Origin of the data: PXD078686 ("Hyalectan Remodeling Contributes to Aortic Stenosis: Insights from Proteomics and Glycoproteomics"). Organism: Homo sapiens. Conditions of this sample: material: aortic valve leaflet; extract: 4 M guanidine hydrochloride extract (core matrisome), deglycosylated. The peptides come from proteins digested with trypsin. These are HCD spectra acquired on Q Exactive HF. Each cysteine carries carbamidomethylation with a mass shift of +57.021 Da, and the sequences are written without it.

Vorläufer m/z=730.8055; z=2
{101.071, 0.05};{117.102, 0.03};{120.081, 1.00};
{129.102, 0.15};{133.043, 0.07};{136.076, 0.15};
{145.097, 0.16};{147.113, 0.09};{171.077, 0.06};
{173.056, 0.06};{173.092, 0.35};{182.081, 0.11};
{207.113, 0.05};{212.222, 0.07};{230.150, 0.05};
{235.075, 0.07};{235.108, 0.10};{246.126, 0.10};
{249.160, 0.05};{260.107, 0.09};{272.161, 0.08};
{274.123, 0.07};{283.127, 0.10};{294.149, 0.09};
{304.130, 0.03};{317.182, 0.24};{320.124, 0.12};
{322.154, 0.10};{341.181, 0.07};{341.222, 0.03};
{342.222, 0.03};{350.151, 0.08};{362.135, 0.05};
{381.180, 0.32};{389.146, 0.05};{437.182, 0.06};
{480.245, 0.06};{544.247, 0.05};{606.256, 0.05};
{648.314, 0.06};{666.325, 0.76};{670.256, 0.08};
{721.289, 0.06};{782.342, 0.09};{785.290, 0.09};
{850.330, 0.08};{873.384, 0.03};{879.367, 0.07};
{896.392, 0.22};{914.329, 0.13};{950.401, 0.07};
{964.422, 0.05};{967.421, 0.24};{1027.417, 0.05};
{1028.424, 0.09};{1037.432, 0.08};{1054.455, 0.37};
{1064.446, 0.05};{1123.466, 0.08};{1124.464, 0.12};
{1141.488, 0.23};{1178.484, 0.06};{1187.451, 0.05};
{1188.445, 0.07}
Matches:
#1 GDFSSANNRDNTY, 99%
Modified residues: none
Monoisotopic mass: 1459.5964 Da
Precursor mass error: +0.0 ppm
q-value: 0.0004
Source protein: Fibrinogen alpha chain (FGA, P02671)
Taxon: Homo sapiens
Cleavage: one end was not made by the enzyme
Interpreted peaks:
120.081  immonium F
136.076  immonium Y
173.056  b2
182.081  y1
207.113  int FS-CO
235.108  int FS
283.127  y2
320.124  b3
389.146  b4-H2O
782.342  y6
879.367  y7-NH3
896.392  y7
950.401  y8-NH3
967.421  y8
1037.432  y9-NH3
1054.455  y9
1064.446  b10
1123.466  y10-H2O
1124.464  y10-NH3
1141.488  y10
1178.484  b11